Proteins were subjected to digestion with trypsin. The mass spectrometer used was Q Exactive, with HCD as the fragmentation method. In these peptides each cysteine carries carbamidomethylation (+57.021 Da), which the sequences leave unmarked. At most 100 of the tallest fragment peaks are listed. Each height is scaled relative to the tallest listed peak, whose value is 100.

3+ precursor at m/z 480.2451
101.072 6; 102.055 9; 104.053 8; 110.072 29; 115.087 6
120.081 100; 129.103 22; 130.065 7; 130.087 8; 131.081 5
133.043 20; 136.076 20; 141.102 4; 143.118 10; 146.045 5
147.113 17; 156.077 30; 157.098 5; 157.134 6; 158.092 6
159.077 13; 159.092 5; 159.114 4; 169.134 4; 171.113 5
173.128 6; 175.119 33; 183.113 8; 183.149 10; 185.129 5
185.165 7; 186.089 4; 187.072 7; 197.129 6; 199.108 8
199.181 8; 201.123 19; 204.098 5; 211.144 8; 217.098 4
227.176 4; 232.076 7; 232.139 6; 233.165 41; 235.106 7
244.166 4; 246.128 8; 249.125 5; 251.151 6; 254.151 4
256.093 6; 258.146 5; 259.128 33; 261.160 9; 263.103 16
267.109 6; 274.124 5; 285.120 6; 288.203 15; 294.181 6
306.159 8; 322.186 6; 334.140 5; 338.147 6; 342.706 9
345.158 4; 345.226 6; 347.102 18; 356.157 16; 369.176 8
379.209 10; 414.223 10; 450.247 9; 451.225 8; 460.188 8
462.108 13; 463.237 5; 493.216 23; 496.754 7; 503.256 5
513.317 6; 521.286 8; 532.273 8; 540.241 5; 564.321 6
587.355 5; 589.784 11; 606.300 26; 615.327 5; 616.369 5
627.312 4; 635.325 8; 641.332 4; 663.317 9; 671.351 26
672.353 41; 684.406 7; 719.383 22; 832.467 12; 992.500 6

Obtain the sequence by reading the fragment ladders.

For precursor m/z 480.2451 and charge 3+: neutral mass 1437.713 Da.

Beginning at water plus a proton (19.018), read the y ions from the C-terminus:
y1 156.077: +137.059 = H
y2 285.120: +129.043 = E
y3 356.157: +71.037 = A
y4 493.216: +137.059 = H
y5 606.300: +113.084 = L/I
y6 719.383: +113.083 = L/I
y7 832.467: +113.084 = L/I
y8 992.500: +160.033 = C(+57.02)
From the last y ion to the intact peptide (MH+): 446.22 = an unassigned stretch

Sequence with mass gaps: (446.22 Da)CLLLHAEH. I and L are not distinguished.

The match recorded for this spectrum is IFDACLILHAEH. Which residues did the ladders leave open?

The gap of 446.22 is IFDA, calculated 446.217.
Its calculated mass is 1437.707 Da, and the precursor gives 1437.713.

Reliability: secure
Ions assigned: {"102.055": "imm. E", "110.072": "imm. H", "120.081": "imm. F", "133.043": "imm. C(cam)", "156.077": "y1", "233.165": "a2", "261.160": "b2", "267.109": "y2-18", "285.120": "y2", "322.186": "internal LHA", "334.140": "internal FDA", "338.147": "y3-18", "345.158": "internal ACL", "347.102": "internal DAC", "356.157": "y3", "460.188": "internal DACL", "493.216": "y4", "496.754": "y8(2+)", "532.273": "y9(2+)", "589.784": "y10(2+)", "606.300": "y5", "663.317": "y11(2+)", "719.383": "y6", "832.467": "y7", "992.500": "y8"}